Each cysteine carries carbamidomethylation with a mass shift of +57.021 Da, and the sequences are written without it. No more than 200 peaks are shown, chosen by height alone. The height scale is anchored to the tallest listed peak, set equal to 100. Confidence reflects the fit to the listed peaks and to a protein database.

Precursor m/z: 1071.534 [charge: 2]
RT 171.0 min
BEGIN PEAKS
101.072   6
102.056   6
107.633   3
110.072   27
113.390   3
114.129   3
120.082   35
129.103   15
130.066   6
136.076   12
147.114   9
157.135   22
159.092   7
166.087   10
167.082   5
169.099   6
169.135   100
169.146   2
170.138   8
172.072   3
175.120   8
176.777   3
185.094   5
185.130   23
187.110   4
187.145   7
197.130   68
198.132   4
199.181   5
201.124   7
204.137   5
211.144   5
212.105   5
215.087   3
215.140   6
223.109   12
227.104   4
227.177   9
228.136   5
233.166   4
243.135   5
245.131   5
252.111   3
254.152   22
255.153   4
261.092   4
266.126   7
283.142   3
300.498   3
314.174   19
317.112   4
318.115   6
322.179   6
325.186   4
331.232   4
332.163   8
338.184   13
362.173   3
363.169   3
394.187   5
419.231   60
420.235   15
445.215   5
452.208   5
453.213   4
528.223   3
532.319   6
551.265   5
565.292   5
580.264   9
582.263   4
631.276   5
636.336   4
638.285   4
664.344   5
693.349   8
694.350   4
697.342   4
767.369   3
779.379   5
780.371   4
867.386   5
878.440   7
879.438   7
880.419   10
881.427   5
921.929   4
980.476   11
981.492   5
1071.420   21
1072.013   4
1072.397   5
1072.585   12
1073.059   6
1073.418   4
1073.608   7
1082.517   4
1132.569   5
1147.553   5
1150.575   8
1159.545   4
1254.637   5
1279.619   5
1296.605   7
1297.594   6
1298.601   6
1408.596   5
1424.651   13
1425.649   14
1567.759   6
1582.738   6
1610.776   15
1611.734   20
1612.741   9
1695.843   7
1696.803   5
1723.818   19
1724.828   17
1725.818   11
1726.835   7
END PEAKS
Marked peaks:
y_1 166.087
y_2 223.109
y_3 322.179
y_4 419.231
y_5 532.319
b_2 185.130
b_3 314.174
b_4 445.215
b_6 631.276
b_11 1159.545
b_12 1296.605
b_13 1424.651
b_14 1610.776
b_15 1723.818
b_18-NH3^2 980.476
a_2 157.135
a_15 1695.843
int(PVG) 254.152
int(GAH) 266.126
int(MEG) 318.115
int(GAHQ) 394.187
int(HQW) 452.208
int(HQWI) 565.292
imm. Q 101.072
imm. E 102.056
imm. H 110.072
imm. F 120.082
imm. W 159.092
int(PVG)+i 255.153
y_4+i 420.235
b_13+i 1425.649
b_15+i 1724.828
b_15+2i 1725.818
b_15+3i 1726.835
Best match: AIEMEGLTWGAHQWIPVGF
P(correct): 0.99
Calculated monoisotopic mass: 2141.0404 Da
Backbone bonds with an ion: 12 of 18
Stretches of unproven order: A1-I2, E5-G6, L7-A11

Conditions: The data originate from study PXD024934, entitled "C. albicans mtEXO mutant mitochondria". The sample comes from Candida albicans. Conditions of this sample: material: isolated mitochondria; extract: FASP trypsin digest. Enzymatic digestion was performed using trypsin. Instrument: LTQ Orbitrap Elite, HCD.